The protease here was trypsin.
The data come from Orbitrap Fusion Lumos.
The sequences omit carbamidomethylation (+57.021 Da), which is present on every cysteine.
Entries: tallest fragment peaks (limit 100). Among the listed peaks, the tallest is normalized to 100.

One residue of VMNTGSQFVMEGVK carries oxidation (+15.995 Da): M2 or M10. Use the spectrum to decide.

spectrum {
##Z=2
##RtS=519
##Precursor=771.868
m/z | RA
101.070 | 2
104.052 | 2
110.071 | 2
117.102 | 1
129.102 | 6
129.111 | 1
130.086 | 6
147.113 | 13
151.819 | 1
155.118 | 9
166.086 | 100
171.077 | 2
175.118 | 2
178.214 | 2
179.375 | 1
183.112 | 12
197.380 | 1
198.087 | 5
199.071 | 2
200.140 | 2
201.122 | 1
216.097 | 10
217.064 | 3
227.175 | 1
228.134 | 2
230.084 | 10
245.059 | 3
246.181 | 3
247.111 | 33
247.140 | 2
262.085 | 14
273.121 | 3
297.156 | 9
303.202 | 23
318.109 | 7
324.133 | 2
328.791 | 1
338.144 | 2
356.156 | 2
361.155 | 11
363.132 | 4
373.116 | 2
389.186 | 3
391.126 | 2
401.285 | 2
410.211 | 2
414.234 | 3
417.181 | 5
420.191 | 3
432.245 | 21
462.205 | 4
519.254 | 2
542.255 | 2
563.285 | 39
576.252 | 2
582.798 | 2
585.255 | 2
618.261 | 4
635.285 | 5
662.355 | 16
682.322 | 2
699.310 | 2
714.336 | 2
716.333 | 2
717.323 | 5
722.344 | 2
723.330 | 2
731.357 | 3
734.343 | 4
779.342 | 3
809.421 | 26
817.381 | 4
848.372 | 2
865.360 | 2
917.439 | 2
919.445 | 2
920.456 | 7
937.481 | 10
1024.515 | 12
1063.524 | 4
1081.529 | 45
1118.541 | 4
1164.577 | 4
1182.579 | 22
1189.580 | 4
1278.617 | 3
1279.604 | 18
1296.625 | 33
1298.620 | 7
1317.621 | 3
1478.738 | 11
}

The site is M2, that is, VM[Oxidation]NTGSQFVMEGVK. What is seen for y5 at 563.285, y10 at 1081.529 and y12 at 1296.625 fits M2 and does not fit M10.

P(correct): 99%
Identified fragments:
- Q immonium, 101.070
- M immonium, 104.052
- y1-H2O, 129.102
- y1-NH3, 130.086
- y1, 147.113
- b2-CH4SO, 183.112
- internal-NT-H2O, 198.087
- internal-NT, 216.097
- y2, 246.181
- b2, 247.111
- internal-M[Oxidation]N, 262.085
- internal-NTG, 273.121
- b3-CH4SO, 297.156
- y3, 303.202
- internal-MEG, 318.109
- b3, 361.155
- internal-M[Oxidation]NT, 363.132
- y4-H2O, 414.234
- internal-VMEG, 417.181
- internal-GSQF, 420.191
- y4, 432.245
- b4, 462.205
- b6-CH4SO, 542.255
- y5, 563.285
- y6, 662.355
- y7, 809.421
- b8-CH4SO, 817.381
- y8-NH3, 920.456
- y8, 937.481
- y9, 1024.515
- y10-H2O, 1063.524
- y10, 1081.529
- y11-H2O, 1164.577
- y11, 1182.579
- y12-H2O, 1278.617
- y12-NH3, 1279.604
- y12, 1296.625